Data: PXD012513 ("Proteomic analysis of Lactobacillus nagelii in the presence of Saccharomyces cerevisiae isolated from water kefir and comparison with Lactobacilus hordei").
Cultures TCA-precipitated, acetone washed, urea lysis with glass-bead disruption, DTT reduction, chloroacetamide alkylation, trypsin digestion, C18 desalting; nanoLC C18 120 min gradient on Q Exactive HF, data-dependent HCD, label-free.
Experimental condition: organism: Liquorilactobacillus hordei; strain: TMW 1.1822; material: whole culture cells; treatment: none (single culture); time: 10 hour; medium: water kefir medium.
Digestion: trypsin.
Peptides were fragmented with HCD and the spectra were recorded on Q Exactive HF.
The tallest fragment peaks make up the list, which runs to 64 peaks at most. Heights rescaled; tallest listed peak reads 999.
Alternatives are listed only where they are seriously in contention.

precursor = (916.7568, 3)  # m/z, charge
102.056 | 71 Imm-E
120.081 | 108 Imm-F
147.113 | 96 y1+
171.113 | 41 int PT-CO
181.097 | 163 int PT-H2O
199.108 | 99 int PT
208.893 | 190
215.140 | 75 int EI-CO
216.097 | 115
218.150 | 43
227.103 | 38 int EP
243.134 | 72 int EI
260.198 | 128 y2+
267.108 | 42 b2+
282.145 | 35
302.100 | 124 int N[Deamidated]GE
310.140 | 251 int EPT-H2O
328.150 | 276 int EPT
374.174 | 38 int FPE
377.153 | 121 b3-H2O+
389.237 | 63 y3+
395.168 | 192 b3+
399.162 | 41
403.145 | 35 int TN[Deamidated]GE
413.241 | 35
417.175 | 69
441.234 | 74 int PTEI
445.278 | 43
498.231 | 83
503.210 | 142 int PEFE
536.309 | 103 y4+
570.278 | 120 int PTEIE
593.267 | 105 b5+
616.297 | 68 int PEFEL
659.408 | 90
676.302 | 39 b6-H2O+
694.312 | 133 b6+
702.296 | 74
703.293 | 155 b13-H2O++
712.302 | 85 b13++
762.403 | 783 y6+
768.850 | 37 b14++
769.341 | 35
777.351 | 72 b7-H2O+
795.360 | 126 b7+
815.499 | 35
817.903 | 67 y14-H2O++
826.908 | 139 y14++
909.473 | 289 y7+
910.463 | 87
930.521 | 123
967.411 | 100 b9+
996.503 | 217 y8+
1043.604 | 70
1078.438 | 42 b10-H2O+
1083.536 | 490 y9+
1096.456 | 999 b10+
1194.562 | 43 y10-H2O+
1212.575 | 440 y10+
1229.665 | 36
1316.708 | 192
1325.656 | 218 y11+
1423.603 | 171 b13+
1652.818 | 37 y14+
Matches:
* HEQPTTTN[Deamidated]GEPTEIESSFPEFELK (good, 95%)
Mods: deamidation on N8
Formula: C120H178N28O46
Precursor error: +1.3 ppm
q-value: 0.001
Neutral mass: 2747.249 Da